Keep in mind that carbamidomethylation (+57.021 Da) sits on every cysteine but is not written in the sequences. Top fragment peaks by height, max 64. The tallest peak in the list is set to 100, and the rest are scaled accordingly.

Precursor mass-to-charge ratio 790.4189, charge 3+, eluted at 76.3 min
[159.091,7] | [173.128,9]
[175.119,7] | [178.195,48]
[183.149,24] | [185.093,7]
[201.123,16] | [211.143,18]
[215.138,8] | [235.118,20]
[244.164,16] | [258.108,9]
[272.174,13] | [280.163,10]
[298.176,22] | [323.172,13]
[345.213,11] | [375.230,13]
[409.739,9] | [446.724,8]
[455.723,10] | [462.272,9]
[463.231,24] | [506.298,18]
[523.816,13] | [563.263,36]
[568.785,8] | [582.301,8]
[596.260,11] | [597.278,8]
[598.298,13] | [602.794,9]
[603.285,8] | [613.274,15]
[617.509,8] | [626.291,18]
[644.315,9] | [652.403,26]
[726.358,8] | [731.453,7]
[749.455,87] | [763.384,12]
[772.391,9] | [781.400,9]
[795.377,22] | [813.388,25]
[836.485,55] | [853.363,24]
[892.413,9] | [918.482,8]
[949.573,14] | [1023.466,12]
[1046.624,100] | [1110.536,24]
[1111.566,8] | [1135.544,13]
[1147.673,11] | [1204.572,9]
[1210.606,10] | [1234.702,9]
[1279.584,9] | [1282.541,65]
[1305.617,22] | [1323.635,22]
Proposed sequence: LSPFHGSSPPQSTPLSPPPLTPK
How sure: 0.99
Elemental formula: C109H169N27O32
Calculated mass: 2368.2427 Da
Explained intensity: 60%
Bonds covered: 15 of 22
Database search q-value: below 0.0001
Protein match: Dedicator of cytokinesis protein 5 (DOCK5, Q9H7D0)
Residues: 1774-1796
Precursor neutral mass: 2368.235 Da
Fragment annotation: 173.128 a_2, 183.149 PL-CO internal, 185.093 SP internal, 201.123 b_2, 211.143 PL internal, 215.138 LT internal, 244.164 y_2, 280.163 b_3-H2O, 298.176 b_3, 323.172 PPQ internal, 345.213 y_3, 375.230 y_7++, 409.739 y_8-H2O++, 455.723 b_9++, 506.298 PPPLT internal, 523.816 y_10++, 582.301 b_5, 602.794 b_12-H2O++, 603.285 b_12-NH3++, 613.274 PFHGSS internal, 652.403 y_6, 726.358 b_7, 749.455 y_7, 795.377 b_8-H2O, 813.388 b_8, 836.485 y_8, 949.573 y_9, 1046.624 y_10, 1135.544 b_11, 1147.673 y_11, 1204.572 b_12-H2O, 1234.702 y_12, 1305.617 b_13-H2O, 1323.635 b_13

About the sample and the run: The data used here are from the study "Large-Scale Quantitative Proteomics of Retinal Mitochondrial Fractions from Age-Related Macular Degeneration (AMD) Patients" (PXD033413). The sample analysed here came from Homo sapiens. Sample details: material: retinal pigment epithelium, organelle-enriched fraction; clinical group: early AMD (Minnesota Grading System stage 2). Proteins were cut into peptides with trypsin. Acquisition instrument: Orbitrap Fusion Lumos.